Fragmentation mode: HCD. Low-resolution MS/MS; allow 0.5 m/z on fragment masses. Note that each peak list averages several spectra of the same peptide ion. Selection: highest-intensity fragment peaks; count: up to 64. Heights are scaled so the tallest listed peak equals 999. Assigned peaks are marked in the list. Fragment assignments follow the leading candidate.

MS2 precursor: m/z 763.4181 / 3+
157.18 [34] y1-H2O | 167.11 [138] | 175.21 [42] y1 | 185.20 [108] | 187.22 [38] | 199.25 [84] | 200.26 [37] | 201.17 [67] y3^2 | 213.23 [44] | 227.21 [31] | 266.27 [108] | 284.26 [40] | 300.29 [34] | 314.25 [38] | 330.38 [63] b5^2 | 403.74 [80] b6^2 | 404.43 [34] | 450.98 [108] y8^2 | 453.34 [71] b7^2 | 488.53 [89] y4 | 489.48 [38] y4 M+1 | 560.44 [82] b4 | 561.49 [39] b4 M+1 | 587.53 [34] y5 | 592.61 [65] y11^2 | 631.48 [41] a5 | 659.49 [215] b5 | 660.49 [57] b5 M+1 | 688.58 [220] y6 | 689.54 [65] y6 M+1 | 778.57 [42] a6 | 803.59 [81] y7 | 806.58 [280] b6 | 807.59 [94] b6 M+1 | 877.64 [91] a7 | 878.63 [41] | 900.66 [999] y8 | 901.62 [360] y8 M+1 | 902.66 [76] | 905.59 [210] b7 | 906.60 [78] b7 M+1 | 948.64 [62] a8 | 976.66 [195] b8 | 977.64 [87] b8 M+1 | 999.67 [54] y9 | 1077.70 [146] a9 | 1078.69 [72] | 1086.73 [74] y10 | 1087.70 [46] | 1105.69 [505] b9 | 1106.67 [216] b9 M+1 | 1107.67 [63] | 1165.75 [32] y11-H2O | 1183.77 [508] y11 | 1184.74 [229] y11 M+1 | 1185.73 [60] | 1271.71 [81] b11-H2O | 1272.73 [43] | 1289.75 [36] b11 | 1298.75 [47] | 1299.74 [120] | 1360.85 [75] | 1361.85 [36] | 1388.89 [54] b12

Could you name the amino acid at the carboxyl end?
R (arginine).

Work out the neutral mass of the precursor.
It comes to 2287.232 Da, via (m/z − 1.00728) × 3.

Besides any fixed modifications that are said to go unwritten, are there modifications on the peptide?
None to report.

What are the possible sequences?
RFQQVFVAEPSVPDTVSILR (0.99)

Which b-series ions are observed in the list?
b4, b5, b6, b7, b8, b9, b11 and b12.

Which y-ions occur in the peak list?
y1, y3, y4, y5, y6, y7, y8, y9, y10 and y11.